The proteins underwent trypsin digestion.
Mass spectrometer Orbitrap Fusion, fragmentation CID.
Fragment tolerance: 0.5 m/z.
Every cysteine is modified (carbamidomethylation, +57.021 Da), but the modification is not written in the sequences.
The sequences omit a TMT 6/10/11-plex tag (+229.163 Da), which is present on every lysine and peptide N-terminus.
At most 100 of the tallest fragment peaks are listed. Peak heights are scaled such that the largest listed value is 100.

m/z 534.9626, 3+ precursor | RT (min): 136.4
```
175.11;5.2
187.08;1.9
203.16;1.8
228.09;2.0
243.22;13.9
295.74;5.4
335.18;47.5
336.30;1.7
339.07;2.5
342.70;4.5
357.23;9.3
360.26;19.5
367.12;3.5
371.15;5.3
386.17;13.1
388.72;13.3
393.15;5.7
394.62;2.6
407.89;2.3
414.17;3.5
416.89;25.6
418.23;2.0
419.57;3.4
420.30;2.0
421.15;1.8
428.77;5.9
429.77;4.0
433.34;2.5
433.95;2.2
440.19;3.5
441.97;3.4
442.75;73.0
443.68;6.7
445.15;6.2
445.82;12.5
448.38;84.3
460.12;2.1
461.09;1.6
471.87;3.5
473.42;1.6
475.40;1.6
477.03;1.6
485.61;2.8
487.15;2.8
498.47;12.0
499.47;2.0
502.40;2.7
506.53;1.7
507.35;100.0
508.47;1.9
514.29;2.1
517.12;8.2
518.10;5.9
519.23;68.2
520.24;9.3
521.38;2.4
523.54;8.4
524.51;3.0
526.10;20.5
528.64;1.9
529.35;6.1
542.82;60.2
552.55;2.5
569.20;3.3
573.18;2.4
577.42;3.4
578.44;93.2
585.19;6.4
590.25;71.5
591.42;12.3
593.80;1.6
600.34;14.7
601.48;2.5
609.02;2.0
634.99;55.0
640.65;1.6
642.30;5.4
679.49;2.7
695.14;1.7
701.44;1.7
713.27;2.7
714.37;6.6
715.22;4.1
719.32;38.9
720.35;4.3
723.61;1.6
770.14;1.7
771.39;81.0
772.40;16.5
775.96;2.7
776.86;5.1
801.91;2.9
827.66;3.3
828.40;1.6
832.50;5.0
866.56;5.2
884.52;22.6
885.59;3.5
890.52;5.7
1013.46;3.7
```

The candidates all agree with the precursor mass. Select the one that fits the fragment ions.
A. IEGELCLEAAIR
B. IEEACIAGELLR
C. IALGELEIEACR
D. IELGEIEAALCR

Choice D (IELGEIEAALCR). A count of matched b and y ions gives 8 for A, 6 for B, 9 for C and 16 for D.

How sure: confident
Ions assigned: 175.11 y(1) | 335.18 y(2) | 360.26 y(6)^2 | 386.17 b(5)^2 | 416.89 y(7)^2 | 442.75 b(6)^2 | 448.38 y(3) | 498.47 b(7)-18^2 | 507.35 b(7)^2 | 519.23 y(4) | 520.24 y(4) iso1 | 542.82 b(8)^2 | 578.44 b(9)^2 | 590.25 y(5) | 591.42 y(5) iso1 | 634.99 b(10)^2 | 642.30 b(4) | 719.32 y(6) | 720.35 y(6) iso1 | 771.39 b(5) | 772.40 b(5) iso1 | 832.50 y(7) | 884.52 b(6) | 885.59 b(6) iso1 | 1013.46 b(7)